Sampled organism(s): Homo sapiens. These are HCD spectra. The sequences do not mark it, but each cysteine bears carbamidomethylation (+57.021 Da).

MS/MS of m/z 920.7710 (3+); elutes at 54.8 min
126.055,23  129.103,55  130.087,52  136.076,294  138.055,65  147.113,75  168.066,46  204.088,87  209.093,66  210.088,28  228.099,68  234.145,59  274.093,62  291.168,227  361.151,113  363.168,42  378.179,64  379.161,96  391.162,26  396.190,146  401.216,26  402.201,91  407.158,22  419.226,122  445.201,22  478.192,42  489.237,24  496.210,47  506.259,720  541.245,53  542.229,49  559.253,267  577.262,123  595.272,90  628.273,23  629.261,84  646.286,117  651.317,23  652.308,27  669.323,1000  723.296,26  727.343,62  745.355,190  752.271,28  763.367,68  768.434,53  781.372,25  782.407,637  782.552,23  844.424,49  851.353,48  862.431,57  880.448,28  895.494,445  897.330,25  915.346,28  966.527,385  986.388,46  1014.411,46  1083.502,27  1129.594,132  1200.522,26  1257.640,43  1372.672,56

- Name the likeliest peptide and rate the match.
  GSTYSVSVVETDYDQYALLYSQGSK - 99%

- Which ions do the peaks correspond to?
  129.103	y1-H2O
130.087	y1-NH3
136.076	imm Y
147.113	y1
228.099	b3-H2O
234.145	y2
291.168	y3
361.151	int(YSQ-H2O)
363.168	int(QYA)
379.161	int(YSQ)
391.162	b4-H2O
401.216	y4-H2O
402.201	y4-NH3
407.158	int(YDQ)
419.226	y4
478.192	b5-H2O
489.237	y5-NH3
496.210	b5
506.259	y5
577.262	b6-H2O
595.272	b6
651.317	y6-H2O
669.323	y6
763.367	b8-H2O
781.372	b8
782.407	y7
862.431	b9-H2O
880.448	b9
895.494	y8
966.527	y9
1129.594	y10
1257.640	y11
1372.672	y12

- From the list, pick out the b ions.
  b5, b6, b8 and b9.

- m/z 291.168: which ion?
  What appears at m/z 291.168 is y3, namely the last 3 residues (GSK), charge 1+.